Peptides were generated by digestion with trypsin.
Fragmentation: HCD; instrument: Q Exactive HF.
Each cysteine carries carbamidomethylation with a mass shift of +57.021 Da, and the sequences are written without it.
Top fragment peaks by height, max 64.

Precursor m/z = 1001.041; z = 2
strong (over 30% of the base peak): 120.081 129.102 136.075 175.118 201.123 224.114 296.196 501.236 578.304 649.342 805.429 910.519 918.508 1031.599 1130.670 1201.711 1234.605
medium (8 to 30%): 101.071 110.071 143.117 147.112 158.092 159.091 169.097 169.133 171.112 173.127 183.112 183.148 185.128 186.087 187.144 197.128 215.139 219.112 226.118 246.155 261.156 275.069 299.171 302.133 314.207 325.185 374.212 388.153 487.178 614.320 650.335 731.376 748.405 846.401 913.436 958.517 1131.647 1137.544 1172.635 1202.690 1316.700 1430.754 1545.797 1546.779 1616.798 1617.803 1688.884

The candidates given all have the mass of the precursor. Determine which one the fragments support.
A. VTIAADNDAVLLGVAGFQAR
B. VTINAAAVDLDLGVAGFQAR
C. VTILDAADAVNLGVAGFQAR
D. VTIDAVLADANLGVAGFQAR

The answer is A. b and y ions with a match: 15 for A, 10 for B, 11 for C and 10 for D.

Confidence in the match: almost certain
Peak assignments: 175.12 y1, 246.16 y2, 374.21 y3, 578.30 y5, 649.34 y6, 748.41 y7, 805.43 y8, 918.51 y9, 1031.60 y10, 1130.67 y11, 1201.71 y12, 1430.75 y14, 1545.80 y15, 201.12 b2, 314.21 b3, 158.09 y1-NH3, 731.38 y7-NH3, 183.11 b2-H2O, 296.20 b3-H2O, 173.13 a2, 143.12 AV-CO internal, 171.11 AV internal, 185.13 IA internal, 187.14 TI-CO internal, 197.13 TI-H2O internal, 215.14 TI internal, 101.07 immonium Q, 120.08 immonium F